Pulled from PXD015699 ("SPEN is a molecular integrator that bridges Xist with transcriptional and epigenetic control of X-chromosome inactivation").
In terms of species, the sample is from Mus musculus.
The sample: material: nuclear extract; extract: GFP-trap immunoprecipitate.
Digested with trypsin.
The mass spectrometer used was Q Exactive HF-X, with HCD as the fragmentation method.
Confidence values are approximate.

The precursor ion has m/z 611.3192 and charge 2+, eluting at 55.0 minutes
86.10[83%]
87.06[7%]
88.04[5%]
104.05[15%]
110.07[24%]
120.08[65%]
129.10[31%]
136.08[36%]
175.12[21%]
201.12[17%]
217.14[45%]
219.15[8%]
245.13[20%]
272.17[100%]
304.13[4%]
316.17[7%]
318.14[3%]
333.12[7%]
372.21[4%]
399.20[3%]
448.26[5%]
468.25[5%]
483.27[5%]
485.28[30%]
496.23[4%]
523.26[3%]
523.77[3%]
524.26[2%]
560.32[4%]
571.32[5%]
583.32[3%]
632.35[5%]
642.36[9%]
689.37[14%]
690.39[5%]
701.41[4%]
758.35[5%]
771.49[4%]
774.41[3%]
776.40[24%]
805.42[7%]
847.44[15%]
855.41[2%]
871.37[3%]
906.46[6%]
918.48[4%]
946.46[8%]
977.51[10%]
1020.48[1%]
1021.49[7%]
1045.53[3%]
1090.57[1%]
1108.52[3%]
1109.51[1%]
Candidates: {"MLATYAAIDPR": "very strong"}
Chemical formula: C54H88N14O16S; Monoisotopic mass: 1220.6223 Da; Cleavages seen: 7 of 10; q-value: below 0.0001; Source protein: Terminal uridylyltransferase 4 (Tut4, B2RX14); Location: 1101-1111; Measured neutral mass: 1220.624 Da; Residues the ladder does not order: M1-L2, A7-D9
Peak annotations: 86.10 immonium L/I, 88.04 immonium D, 104.05 immonium M, 136.08 immonium Y, 175.12 y1+, 217.14 a2+, 245.13 b2+, 272.17 y2+, 316.17 b3+, 399.20 b4-H2O+, 571.32 y5+, 642.36 y6+, 805.42 y7+, 906.46 y8+, 977.51 y9+